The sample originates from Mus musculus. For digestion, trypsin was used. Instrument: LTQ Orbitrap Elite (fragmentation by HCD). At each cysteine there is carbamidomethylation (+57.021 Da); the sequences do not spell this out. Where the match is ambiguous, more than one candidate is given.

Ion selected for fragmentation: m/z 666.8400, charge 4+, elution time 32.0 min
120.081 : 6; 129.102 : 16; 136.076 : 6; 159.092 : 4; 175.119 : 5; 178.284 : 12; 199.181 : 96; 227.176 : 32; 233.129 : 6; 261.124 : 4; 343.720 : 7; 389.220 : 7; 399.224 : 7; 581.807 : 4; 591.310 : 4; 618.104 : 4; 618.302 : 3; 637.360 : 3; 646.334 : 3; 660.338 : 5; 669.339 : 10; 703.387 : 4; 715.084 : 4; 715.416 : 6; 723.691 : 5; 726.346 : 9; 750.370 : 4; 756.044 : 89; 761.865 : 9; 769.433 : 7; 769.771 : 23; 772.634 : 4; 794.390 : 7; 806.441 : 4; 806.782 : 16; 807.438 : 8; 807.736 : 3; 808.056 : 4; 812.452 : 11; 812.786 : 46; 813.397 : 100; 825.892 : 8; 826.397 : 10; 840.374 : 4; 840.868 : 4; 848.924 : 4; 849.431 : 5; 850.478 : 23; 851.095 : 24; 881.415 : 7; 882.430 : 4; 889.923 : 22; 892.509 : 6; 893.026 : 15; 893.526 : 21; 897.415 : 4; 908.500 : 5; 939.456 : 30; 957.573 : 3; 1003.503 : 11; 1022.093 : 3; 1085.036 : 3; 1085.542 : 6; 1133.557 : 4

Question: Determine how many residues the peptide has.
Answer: 22 residues in total.

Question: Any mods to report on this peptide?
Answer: The answer is no.

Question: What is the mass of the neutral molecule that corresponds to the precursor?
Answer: 2663.331 Da, which is the difference m/z − 1.00728 multiplied by 4.

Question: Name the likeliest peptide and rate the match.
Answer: IIGDPYKVQQACEMVMDILRER
Estimated probability: 99%
Not ruled out: none close

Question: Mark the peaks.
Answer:
- y1, 175.119
- y5^2, 343.720
- y9^2, 581.807
- y10^2, 646.334
- y11^2, 726.346
- y12^2, 761.865
- y13^2, 825.892
- y14^2, 889.923
- y15^2, 939.456
- y16^2, 1003.503
- y16^3, 669.339
- y17^2, 1085.036
- y17^3, 723.691
- y18^2, 1133.557
- y18^3, 756.044
- y19^3, 794.390
- y20^3, 813.397
- y21^3, 851.095
- b2, 227.176
- b4, 399.224
- y14-NH3^2, 881.415
- a2, 199.181
- internal-PY-CO, 233.129
- internal-PY, 261.124
- internal-PYK, 389.220
- Imm-Y, 136.076
- y13^2 M+1, 826.397
- y17^2 M+1, 1085.542

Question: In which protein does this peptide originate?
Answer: Far upstream element-binding protein 2 (Khsrp, Q3U0V1), residues 286 to 307.

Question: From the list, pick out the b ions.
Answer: b2 and b4.

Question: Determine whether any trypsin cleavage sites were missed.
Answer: Missed sites: 2, after K7 and R20.

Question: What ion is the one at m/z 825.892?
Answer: m/z: 825.892 | Ion: y13^2 | Description: the last 13 residues (QACEMVMDILRER), charge 2+